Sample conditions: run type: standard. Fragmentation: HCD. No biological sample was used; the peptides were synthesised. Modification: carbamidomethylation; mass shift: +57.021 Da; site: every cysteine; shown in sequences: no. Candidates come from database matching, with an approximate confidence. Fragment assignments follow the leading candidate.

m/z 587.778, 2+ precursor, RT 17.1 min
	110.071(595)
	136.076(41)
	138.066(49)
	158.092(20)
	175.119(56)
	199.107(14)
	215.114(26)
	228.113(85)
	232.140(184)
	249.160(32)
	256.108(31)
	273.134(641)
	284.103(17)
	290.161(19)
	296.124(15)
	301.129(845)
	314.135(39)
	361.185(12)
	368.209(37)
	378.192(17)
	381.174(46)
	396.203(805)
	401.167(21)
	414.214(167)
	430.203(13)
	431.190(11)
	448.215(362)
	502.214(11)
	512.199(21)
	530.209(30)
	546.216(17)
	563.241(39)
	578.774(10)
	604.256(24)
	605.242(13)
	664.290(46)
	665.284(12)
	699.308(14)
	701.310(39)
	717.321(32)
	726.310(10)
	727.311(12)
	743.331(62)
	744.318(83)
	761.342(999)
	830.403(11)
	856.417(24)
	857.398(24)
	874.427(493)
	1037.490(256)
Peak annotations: 110.071 (Imm-H), 136.076 (Imm-Y), 158.092 (y1-NH3), 175.119 (y1), 199.107 (internal PT), 215.114 (y2-NH3), 232.140 (y2), 273.134 (a2), 296.124 (internal PTD-H2O), 301.129 (b2), 314.135 (internal PTD), 361.185 (y3), 381.174 (y7^2), 396.203 (b3-H2O), 401.167 (internal PTDS), 414.214 (b3), 430.203 (y4-H2O), 431.190 (y4-NH3), 448.215 (y4), 530.209 (internal PTDSE), 546.216 (y5-NH3), 563.241 (y5), 578.774 (parent-H2O^2), 664.290 (y6), 743.331 (y7-H2O), 744.318 (y7-NH3), 761.342 (y7), 856.417 (y8-H2O), 857.398 (y8-NH3), 874.427 (y8), 1037.490 (y9)
Best candidate: HYIPTDSEGR - 0.99
Mods: none
Matched intensity: 93%
Backbone bonds with an ion: 9 of 9
Precursor neutral mass: 1173.541 Da
Residues the ladder does not order: none